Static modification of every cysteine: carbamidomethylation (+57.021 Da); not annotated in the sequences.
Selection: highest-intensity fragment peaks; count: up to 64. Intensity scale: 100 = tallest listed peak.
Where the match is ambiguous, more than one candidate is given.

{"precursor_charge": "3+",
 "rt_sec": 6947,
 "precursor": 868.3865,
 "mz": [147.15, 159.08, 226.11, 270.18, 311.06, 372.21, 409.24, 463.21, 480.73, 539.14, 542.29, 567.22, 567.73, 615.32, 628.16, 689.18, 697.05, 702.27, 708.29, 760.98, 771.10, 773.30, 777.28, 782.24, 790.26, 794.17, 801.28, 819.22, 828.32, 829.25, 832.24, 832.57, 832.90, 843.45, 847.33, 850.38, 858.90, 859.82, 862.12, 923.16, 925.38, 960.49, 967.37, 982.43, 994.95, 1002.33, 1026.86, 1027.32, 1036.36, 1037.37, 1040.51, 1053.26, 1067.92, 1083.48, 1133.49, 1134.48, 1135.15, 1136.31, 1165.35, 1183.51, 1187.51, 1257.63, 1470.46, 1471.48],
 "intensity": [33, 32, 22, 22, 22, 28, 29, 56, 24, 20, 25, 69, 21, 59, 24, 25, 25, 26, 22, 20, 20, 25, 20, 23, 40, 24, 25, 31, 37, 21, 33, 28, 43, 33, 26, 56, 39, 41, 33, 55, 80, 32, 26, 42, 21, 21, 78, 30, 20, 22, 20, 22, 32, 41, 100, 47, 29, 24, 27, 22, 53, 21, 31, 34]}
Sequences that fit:
1) VSM[+15.9949]FHLSDSYSEAPLEDFCPQK	high, 99%
Modified residues: oxidation on M3
Precursor mass error: +0.8 ppm
Explained intensity: 31%
From protein: Protein RRP5 homolog (Pdcd11, Q6NS46)
Location: 1269-1290
Taxon: Mus musculus
Matched peaks:
y9: 1133.49
y9++: 567.22
b4-H2O: 463.21
y7: 923.16
y9 isotope: 1134.48
b13 isotope: 1471.48
y1: 147.15
a2: 159.08
b13: 1470.46
b18-H2O++: 1027.32
y3: 372.21
b20++ or b10-H2O: 1165.35
y6: 794.17
b10: 1183.51
y18+++: 708.29
b9-H2O: 1002.33
y6-NH3: 777.28
y8: 1036.36

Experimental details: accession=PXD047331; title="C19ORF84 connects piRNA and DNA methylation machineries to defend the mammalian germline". The sample under study is from Mus musculus. Cleavage enzyme: trypsin. The instrument was Orbitrap Fusion Lumos, and the fragmentation method was HCD. MS2 resolution: low (0.5 m/z tolerance).